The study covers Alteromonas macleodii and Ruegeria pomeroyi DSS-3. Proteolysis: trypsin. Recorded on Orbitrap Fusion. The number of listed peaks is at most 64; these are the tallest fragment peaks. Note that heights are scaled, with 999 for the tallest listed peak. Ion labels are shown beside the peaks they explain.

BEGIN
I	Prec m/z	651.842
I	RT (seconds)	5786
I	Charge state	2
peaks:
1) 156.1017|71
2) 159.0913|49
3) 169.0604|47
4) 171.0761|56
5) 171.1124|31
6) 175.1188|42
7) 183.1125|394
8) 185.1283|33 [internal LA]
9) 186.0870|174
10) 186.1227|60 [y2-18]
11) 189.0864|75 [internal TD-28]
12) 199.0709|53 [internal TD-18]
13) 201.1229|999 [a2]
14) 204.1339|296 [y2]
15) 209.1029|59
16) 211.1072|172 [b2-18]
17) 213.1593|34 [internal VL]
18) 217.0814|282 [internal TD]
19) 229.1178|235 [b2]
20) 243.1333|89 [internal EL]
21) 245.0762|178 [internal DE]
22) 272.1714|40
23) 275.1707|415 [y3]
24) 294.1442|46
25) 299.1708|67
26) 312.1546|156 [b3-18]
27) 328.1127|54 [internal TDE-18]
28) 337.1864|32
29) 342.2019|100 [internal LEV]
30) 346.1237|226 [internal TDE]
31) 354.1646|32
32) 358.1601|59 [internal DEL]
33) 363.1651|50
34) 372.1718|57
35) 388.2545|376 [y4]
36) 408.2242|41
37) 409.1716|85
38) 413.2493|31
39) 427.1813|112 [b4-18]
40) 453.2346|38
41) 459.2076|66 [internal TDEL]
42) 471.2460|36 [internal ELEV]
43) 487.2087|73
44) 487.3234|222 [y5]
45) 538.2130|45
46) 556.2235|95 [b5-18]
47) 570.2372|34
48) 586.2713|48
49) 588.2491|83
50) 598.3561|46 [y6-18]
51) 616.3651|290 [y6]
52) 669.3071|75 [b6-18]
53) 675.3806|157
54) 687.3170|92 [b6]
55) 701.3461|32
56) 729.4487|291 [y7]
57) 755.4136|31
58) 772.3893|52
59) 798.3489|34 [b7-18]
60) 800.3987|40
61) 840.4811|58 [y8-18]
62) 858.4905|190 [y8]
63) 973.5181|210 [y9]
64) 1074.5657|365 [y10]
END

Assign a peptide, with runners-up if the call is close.
EVTDELEVLAGK (confident)

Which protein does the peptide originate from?
DNA gyrase subunit A (gyrA, Q5LRS4, Ruegeria pomeroyi), residues 479 to 490.